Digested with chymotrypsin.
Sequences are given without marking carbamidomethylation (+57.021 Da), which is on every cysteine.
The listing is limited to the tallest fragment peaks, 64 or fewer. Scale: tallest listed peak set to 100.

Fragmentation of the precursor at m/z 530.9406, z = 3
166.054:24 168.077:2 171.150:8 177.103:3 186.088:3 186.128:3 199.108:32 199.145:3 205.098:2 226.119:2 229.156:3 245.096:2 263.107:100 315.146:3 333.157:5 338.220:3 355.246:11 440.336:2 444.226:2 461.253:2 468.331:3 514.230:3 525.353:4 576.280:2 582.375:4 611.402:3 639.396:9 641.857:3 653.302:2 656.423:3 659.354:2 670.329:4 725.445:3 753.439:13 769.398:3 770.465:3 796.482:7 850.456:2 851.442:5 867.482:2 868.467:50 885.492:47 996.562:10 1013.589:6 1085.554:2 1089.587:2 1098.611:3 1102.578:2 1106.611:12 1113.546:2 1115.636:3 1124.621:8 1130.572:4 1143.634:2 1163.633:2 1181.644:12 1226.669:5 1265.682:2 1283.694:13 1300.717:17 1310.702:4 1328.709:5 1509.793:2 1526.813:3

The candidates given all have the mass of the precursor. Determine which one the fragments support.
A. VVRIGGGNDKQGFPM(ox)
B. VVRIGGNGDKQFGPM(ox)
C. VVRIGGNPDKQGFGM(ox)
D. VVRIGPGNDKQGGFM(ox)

Candidate A: VVRIGGGNDKQGFPM(ox). Compare the matched b and y ions: 14 for A, 12 for B, 6 for C and 5 for D.

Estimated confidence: 99%
Explained peaks: 166.05 is y1+, 263.11 is y2+, 199.15 is b2+, 355.25 is b3+, 468.33 is b4+, 525.35 is b5+, 582.38 is b6+, 639.40 is b7+, 753.44 is b8+, 868.47 is b9+, 996.56 is b10+, 1124.62 is b11+, 1181.64 is b12+, 1328.71 is b13+, 199.11 is y2-CH4SO+, 245.10 is y2-H2O+, 659.35 is y6-CH4SO+, 338.22 is b3-NH3+, 850.46 is b9-H2O+, 851.44 is b9-NH3+, 1106.61 is b11-H2O+, 1163.63 is b12-H2O+, 1310.70 is b13-H2O+, 171.15 is a2+, 440.34 is a4+, 611.40 is a7+, 725.45 is a8+, 1300.72 is a13+, 177.10 is internal-GF-CO, 186.09 is internal-QG, 205.10 is internal-GF, 333.16 is internal-QGF, 461.25 is internal-KQGF